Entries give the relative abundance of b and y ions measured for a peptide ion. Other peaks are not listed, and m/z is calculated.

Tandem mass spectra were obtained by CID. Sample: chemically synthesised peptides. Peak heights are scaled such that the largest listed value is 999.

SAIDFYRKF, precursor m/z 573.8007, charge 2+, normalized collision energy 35
272.160, 60 [b3];
294.181, 40 [y2];
380.711, 200 [y5(2+)];
387.187, 110 [b4];
438.224, 260 [y6(2+)];
450.282, 100 [y3];
491.261, 30 [b8(2+)];
494.766, 999 [y7(2+)];
530.285, 150 [y8(2+)];
534.256, 30 [b5];
613.346, 350 [y4];
697.319, 10 [b6];
760.414, 539 [y5];
853.420, 100 [b7];
875.441, 679 [y6];
981.515, 50 [b8];
988.525, 130 [y7]

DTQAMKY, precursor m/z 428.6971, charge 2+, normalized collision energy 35
182.081, 979 [y1];
217.082, 300 [b2];
310.176, 629 [y2];
320.660, 270 [y5(2+)];
338.160, 160 [b6(2+)];
345.140, 110 [b3];
371.184, 110 [y6(2+)];
416.178, 500 [b4];
441.217, 390 [y3];
512.254, 759 [y4];
547.218, 999 [b5];
640.312, 629 [y5];
675.313, 679 [b6]

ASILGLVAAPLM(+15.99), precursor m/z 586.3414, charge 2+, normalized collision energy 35
376.190, 250 [y3];
385.245, 20 [b4];
442.266, 10 [b5];
447.227, 230 [y4];
518.264, 210 [y5];
555.350, 669 [b6];
617.333, 999 [y6];
654.419, 190 [b7];
725.456, 180 [b8];
730.417, 10 [y7];
787.438, 50 [y8];
796.493, 160 [b9];
900.522, 20 [y9];
1006.630, 20 [b11]

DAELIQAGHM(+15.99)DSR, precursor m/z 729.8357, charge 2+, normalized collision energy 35
262.151, 353 [y2];
316.114, 353 [b3];
377.178, 88 [y3];
429.198, 588 [b4];
515.740, 118 [y9(2+)];
524.213, 206 [y4];
542.282, 264 [b5];
572.282, 294 [y10(2+)];
636.804, 206 [y11(2+)];
661.272, 264 [y5];
670.341, 88 [b6];
672.322, 323 [y12(2+)];
718.294, 764 [y6];
741.378, 118 [b7];
789.331, 764 [y7];
798.399, 59 [b8];
917.389, 999 [y8];
935.458, 147 [b9];
1030.474, 411 [y9];
1082.494, 118 [b10];
1143.557, 59 [y10];
1197.521, 500 [b11]